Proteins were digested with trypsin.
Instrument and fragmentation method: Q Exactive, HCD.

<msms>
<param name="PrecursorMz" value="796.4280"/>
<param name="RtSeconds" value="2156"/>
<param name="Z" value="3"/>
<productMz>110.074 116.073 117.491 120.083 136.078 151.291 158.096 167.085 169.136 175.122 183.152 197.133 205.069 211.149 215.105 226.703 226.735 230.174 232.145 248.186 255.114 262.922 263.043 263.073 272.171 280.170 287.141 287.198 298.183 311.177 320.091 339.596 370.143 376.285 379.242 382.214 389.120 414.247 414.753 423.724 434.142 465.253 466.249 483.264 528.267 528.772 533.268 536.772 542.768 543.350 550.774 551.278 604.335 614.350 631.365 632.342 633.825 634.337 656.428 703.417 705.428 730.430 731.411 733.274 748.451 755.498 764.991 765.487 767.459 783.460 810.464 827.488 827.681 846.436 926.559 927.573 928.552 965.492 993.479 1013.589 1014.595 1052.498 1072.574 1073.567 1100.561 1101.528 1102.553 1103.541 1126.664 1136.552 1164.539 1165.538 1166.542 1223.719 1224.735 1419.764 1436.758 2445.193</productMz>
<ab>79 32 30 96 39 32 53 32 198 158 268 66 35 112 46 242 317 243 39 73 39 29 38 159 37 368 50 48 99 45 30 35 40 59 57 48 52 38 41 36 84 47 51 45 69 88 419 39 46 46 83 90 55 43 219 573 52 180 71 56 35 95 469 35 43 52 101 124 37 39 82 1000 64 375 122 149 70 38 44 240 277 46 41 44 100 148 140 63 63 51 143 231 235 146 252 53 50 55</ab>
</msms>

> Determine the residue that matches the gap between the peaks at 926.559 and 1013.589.
The step is 87.030; serine (S) has residue mass 87.032 and matches it.

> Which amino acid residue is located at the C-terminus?
Arginine, i.e. R.

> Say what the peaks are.
175.12 = y1 +R | 232.15 = y2 +G | 631.37 = y7 | 730.43 = y8 +V | 827.49 = y9 +P | 414.25 = y9++ | 926.56 = y10 +V | 1013.59 = y11 +S | 1126.66 = y12 +L | 1223.72 = y13 +P | 287.20 = b1 +[+229.1629]-G | 533.27 = b3 +MD | 632.34 = b4 +V | 731.41 = b5 +V | 846.44 = b6 +D | 993.48 = b7 +M[+15.9949] | 1164.54 = b9 +GN | 158.10 = y1-NH3 | 810.46 = y9-NH3 | 604.34 = a4 | 703.42 = a5 | 965.49 = a7 | 1136.55 = a9 | 280.17 = PLS-H2O internal | 287.14 = GGAT internal | 298.18 = PLS internal | 311.18 = PVGG internal | 320.09 = DM[+15.9949]G internal | 382.21 = GNPL internal | 434.14 = DM[+15.9949]GN internal | 483.26 = PVGGAT internal | 230.17 = intact tag | 1014.60 = y11 iso1

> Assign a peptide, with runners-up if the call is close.
[+229.1629]-GMDVVDM[+15.9949]GNPLSVPVGGATLGR (0.99)

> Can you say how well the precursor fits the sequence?
Error in ppm: +18.2 (calculated m/z 796.4135).

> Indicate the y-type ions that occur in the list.
y1, y2, y7, y8, y9, y10, y11, y12 and y13.

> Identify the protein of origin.
ATP synthase subunit beta, chloroplastic (atpB, P19366), residues 88 to 109.

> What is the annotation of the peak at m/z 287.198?
The ion observed at m/z 287.198 is b1. It represents the first residue (G), charge 1+.